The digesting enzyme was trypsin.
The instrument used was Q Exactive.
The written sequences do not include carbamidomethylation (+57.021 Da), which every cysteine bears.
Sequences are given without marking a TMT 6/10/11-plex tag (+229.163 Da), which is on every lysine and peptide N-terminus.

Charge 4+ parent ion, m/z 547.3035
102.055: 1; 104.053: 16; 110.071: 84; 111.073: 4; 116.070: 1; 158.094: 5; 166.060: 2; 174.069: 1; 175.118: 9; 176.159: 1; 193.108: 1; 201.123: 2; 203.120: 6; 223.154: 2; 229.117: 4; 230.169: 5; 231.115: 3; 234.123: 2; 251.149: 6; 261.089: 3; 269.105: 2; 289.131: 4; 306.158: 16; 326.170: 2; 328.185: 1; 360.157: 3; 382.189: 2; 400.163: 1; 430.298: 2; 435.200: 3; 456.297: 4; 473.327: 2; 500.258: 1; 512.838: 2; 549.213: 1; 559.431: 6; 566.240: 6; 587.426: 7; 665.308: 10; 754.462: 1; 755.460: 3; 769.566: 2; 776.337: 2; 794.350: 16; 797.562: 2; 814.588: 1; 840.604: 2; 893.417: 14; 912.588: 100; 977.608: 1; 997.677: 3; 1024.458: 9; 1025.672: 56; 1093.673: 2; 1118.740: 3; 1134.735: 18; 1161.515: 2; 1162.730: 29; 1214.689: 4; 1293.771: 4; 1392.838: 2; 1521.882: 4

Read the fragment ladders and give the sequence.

The 4+ precursor ion, m/z 547.3035, has neutral mass 2185.185 Da.

For the y series, read from the C-terminus and start from water plus a proton (19.018):
y1 175.118: +156.100 = R
y2 306.158: +131.040 = M
y3 435.200: +129.042 = E
y4 566.240: +131.040 = M
y5 665.308: +99.068 = V
y6 794.350: +129.042 = E
y7 893.417: +99.067 = V
y8 1024.458: +131.041 = M
y9 1161.515: +137.057 = H
From the last y ion to the intact peptide (MH+): 1024.68 = a gap that this step does not resolve

In the b series, reading runs from the N-terminus and begins at a proton (1.007):
b1 587.426: +586.419 = K(+229.16) with the terminal +229.16
b3 797.562: +210.136 = a gap, perhaps L/I + P
b4 912.588: +115.026 = D
b5 1025.672: +113.084 = L/I
b6 1162.730: +137.058 = H
b7 1293.771: +131.041 = M
b8 1392.838: +99.067 = V
b9 1521.882: +129.044 = E

Reading, N- to C-terminus: K<gap 210.136>DLHMVEVMEMR (unresolved stretches are given as masses). Each L may be isoleucine.

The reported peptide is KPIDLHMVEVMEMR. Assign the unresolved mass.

210.136 Da is PI, whose residues add up to 210.137.
The peptide's calculated mass is 2185.183 Da.

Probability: 99%
Peak annotations: 175.12 -> y1; 306.16 -> y2; 435.20 -> y3; 566.24 -> y4; 665.31 -> y5; 794.35 -> y6; 893.42 -> y7; 1024.46 -> y8; 1161.52 -> y9; 587.43 -> b1; 797.56 -> b3; 912.59 -> b4; 1025.67 -> b5; 1162.73 -> b6; 1293.77 -> b7; 1392.84 -> b8; 1521.88 -> b9; 158.09 -> y1-NH3; 289.13 -> y2-NH3; 549.21 -> y4-NH3; 776.34 -> y6-H2O; 559.43 -> a1; 769.57 -> a3; 997.68 -> a5; 1134.74 -> a6; 201.12 -> internal-ID-CO; 203.12 -> internal-MV-CO; 223.15 -> internal-LH-CO; 229.12 -> internal-ID; 231.12 -> internal-MV; 251.15 -> internal-LH; 261.09 -> internal-ME; 269.11 -> internal-HM; 326.17 -> internal-PID; 328.19 -> internal-VEV; 360.16 -> internal-MVE; 382.19 -> internal-LHM; 102.06 -> imm. E; 104.05 -> imm. M; 110.07 -> imm. H; 230.17 -> whole tag; 111.07 -> imm. H iso1